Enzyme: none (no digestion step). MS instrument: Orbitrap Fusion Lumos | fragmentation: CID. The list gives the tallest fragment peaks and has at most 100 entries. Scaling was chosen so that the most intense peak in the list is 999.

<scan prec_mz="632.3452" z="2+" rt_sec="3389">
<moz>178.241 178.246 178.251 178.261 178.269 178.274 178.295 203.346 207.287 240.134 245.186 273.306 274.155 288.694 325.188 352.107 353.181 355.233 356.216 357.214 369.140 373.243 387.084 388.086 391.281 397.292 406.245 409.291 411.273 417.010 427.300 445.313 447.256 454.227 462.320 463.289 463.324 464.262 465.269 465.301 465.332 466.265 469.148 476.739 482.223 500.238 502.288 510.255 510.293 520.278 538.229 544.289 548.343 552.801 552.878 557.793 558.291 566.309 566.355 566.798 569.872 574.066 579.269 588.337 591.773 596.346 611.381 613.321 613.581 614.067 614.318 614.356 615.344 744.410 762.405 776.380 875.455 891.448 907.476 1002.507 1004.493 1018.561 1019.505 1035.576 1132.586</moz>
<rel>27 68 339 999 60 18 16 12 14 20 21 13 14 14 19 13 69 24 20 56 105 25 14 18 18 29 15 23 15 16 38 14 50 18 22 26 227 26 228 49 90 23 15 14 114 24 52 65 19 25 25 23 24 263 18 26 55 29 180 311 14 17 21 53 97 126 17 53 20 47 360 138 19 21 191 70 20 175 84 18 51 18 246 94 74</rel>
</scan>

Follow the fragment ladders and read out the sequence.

The precursor sits at m/z 632.3452 with charge 2+, so the neutral mass is 1262.676 Da.

Series: y; read from: C-terminus; start: water plus a proton (19.018):
y2 245.186: +226.168 = possibly L/I + L/I
y3 373.243: +128.057 = Q
y4 502.288: +129.045 = E
y6 744.410: +242.122 = a gap (could be E + L/I, or K + N, in either order)
y7 907.476: +163.066 = Y
y8 1035.576: +128.100 = K
From the final y ion to the whole peptide (MH+): 228.11 = a gap (could be D + L/I, or E + V, or M + P, in either order)

b ladder, read from the N-terminal end, beginning with a proton (1.007):
b? 357.214: +356.207 = a stretch that the mass alone does not identify
b? 520.278: +163.064 = Y
b? 762.405: +242.127 = a gap (could be E + L/I, or K + N, in either order)
b? 891.448: +129.043 = E
b? 1019.505: +128.057 = Q
b? 1132.586: +113.081 = L/I
Delta mass, final b ion to full peptide (MH+ minus water): 113.09 = L/I

From these steps alone: [228.11 Da]KY[242.127 Da]EQLL. L stands for leucine or isoleucine, which have the same mass.

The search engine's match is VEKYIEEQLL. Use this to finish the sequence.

- VE: calculated 228.111, observed 228.11
- IE: calculated 242.127, observed 242.127
The whole peptide comes to 1262.676 Da, against 1262.676 measured.

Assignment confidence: 0.99
Labelled peaks: y2 = 245.186, y3-H2O = 355.233, y3-NH3 = 356.216, b3 = 357.214, y3 = 373.243, internal IEEQ = 500.238, y4 = 502.288, b8++ = 510.255, b4 = 520.278, b9-H2O++ = 557.793, b9-NH3++ = 558.291, b9++ = 566.798, y5-H2O = 613.321, b5-H2O = 615.344, y6 = 744.410, b6 = 762.405, b7 = 891.448, y7 = 907.476, b8 = 1019.505, y8 = 1035.576, b9 = 1132.586